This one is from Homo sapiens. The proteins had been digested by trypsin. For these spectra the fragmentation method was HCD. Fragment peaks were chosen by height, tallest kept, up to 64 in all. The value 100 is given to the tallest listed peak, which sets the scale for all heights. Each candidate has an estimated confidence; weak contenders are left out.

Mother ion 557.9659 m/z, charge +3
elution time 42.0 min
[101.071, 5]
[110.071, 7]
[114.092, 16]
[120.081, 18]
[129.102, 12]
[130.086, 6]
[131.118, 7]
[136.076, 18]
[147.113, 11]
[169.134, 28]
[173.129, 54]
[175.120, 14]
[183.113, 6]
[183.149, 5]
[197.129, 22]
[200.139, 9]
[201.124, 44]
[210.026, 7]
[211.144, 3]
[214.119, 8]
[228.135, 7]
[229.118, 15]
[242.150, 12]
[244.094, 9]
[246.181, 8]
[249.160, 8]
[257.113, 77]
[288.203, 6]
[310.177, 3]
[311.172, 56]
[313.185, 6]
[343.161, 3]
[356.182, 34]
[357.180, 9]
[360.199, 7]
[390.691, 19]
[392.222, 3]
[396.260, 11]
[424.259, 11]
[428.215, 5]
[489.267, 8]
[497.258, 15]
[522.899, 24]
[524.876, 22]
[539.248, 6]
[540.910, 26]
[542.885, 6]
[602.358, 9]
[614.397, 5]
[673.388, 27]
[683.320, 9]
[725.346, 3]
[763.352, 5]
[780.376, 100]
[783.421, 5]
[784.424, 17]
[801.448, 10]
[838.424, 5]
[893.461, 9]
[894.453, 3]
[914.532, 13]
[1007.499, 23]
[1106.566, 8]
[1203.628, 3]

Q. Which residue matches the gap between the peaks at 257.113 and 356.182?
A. The two peaks differ by 99.069; this matches valine (V), residue mass 99.068.

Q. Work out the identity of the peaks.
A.
780.376 y7
257.113 b2
311.172 PVN internal
356.182 b3
1007.499 y9
390.691 y7++
114.092 a1
229.118 a2
497.258 y4
175.120 y1
424.259 IPVN internal
893.461 y8
683.320 y6
1106.566 y10
110.071 Imm-H
360.199 y3
763.352 y7-NH3
101.071 Imm-Q
1203.628 y11

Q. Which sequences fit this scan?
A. [Acetyl]-VDVIPVNLPGEHGQR (confidence 99%)

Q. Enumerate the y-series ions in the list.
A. y1, y3, y4, y6, y7, y8, y9, y10 and y11.

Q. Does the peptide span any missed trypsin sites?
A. Missed cleavages: none.